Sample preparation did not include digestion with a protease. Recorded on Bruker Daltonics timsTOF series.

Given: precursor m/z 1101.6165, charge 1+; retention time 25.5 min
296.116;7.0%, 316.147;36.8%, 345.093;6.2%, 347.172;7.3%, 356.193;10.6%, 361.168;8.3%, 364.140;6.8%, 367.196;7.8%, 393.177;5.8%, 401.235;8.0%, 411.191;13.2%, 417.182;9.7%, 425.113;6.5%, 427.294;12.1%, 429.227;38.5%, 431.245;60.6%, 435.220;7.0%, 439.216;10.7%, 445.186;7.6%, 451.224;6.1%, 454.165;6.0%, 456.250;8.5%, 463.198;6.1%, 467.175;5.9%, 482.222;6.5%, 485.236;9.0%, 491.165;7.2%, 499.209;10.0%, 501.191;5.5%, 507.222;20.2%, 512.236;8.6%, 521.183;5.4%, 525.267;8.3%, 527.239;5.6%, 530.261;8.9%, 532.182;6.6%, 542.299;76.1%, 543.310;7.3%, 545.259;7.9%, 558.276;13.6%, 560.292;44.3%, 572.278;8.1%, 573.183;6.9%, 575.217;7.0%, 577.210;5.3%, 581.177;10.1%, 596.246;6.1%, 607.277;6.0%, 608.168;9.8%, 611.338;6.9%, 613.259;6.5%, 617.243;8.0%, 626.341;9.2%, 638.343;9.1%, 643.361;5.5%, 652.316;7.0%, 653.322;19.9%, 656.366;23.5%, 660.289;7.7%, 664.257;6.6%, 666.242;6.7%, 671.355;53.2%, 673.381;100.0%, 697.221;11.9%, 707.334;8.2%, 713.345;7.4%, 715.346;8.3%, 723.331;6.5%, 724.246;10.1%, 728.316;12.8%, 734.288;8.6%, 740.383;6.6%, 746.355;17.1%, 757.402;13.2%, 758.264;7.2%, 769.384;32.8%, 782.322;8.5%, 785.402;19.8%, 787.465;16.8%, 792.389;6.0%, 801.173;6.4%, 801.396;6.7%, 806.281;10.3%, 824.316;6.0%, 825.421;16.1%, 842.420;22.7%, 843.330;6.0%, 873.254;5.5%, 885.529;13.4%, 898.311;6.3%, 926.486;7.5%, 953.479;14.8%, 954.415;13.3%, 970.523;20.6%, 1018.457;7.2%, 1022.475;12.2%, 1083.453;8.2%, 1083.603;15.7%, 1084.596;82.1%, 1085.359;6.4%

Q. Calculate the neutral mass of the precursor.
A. 1100.609 Da, where the mass equals 1 times (m/z − 1.00728).

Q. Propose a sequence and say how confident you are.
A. {"SEVILENGKL": "99%"}

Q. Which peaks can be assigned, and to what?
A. y4 (431.25), y5 (560.29), y6 (673.38), y8 (885.53), b3 (316.15), b4 (429.23), b5 (542.30), b6 (671.36), b7 (785.40), b8 (842.42), b9 (970.52), y6-17 (656.37), b6-18 (653.32), b8-17 (825.42), b9-17 (953.48), a4 (401.24), a6 (643.36), a7 (757.40), p-18 (1083.60), p-17 (1084.60), b5 iso1 (543.31)